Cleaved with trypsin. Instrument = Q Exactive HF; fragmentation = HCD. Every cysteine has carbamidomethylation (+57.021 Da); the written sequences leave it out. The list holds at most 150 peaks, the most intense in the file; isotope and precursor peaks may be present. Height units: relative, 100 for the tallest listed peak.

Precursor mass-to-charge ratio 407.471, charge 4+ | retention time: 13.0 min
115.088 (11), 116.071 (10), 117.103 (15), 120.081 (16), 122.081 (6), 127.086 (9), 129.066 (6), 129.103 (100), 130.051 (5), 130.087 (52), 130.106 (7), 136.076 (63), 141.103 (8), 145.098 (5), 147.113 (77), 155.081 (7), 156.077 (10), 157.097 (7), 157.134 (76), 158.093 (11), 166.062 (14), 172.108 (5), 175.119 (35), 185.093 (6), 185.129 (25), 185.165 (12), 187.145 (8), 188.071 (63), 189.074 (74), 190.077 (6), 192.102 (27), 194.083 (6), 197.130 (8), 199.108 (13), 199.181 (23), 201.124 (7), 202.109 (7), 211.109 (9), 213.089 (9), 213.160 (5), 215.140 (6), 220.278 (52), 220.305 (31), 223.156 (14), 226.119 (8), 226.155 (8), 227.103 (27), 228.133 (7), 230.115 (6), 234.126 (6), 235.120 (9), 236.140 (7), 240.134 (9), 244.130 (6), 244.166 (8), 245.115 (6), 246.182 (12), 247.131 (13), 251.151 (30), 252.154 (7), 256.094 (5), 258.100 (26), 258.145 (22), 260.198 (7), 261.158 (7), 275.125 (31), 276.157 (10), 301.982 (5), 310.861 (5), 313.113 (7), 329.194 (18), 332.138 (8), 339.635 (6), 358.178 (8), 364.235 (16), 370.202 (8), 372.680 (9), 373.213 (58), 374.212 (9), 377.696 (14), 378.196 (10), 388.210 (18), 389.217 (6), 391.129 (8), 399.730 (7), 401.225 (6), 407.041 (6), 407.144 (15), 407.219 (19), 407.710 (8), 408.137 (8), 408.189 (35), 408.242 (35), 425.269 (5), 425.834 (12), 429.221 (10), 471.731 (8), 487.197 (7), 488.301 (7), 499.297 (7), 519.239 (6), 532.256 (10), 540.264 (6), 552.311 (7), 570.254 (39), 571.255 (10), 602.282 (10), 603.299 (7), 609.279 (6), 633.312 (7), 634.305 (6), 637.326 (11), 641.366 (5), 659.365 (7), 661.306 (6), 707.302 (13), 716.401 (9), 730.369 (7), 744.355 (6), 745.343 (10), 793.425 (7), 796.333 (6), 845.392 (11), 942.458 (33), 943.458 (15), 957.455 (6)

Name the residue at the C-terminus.
Lysine [K].

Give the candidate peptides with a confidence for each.
LAIIHHPDKGGDPEK (near certain)

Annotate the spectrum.
129.103 (y1-18); 130.087 (y1-17); 130.106 (y1-18+i); 147.113 (y1); 157.134 (a2); 185.129 (b2); 244.130 (y7(3+)); 258.145 (y2-18); 276.157 (y2); 364.235 (internal IIH); 373.213 (y3); 388.210 (internal IHH); 389.217 (internal IHH+i); 471.731 (y9(2+)); 540.264 (y10(2+)); 570.254 (internal PDKGGD); 571.255 (internal PDKGGD+i); 602.282 (y6); 730.369 (y7); 845.392 (y8); 942.458 (y9); 943.458 (y9+i)

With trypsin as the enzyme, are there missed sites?
n = 1; after K9.

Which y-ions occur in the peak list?
y1, y2, y3, y6, y7, y8, y9 and y10.

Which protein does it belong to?
HSP40, subfamily A (PF3D7_1437900, Q8IL88), residues 50 to 64.